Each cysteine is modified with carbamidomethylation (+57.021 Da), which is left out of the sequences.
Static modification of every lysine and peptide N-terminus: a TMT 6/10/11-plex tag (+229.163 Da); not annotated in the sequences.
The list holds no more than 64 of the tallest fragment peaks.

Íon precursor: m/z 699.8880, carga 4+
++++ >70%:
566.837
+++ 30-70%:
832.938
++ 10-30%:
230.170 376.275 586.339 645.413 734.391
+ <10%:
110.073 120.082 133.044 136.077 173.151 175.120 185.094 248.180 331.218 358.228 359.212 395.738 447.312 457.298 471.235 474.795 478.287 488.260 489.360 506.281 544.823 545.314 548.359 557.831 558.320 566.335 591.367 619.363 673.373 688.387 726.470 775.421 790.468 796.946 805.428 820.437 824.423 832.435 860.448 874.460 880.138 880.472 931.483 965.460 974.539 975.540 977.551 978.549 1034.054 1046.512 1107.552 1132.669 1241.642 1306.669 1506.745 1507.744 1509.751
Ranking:
#1 EFIDACLNKDPSFRPTAK [99%]
Modified residues: only the fixed ones | Chemical formula: C117[13C]12H205N28[15N]3O35S | Theoretical neutral mass: 2795.5249 Da | Precursor mass error: -0.7 ppm | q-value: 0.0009 | From protein: Serine/threonine-protein kinase 26 (Stk26, Q99JT2) | Taxon: Mus musculus
Identified fragments:
ion	m/z
immonium F	120.08
immonium C(cam)	133.04
internal PS	185.09
intact tag	230.17
a1	331.22
b1	359.21
y1	376.28
y2	447.31
y6(2+)	474.80
a2	478.29
internal PSFR	488.26
b2	506.28
y3	548.36
y8-18(2+)	557.83
y8-17(2+)	558.32
y8(2+)	566.84
a3	591.37
b3	619.36
y4	645.41
y14(3+)	688.39
b4	734.39
b9(2+)	775.42
b5	805.43
b10-17(2+)	824.42
b10(2+)	832.94
b6	965.46
y8	1132.67

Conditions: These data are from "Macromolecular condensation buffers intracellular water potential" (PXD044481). The analysed material came from Mus musculus. The sample: material: primary lung fibroblasts; tmt channels: control, hypoosmotic, hyperosmotic, low temperature, high temperature (duplicates) mixed in one run. Proteolysis: trypsin. Spectra were acquired by HCD fragmentation; the instrument was Q Exactive.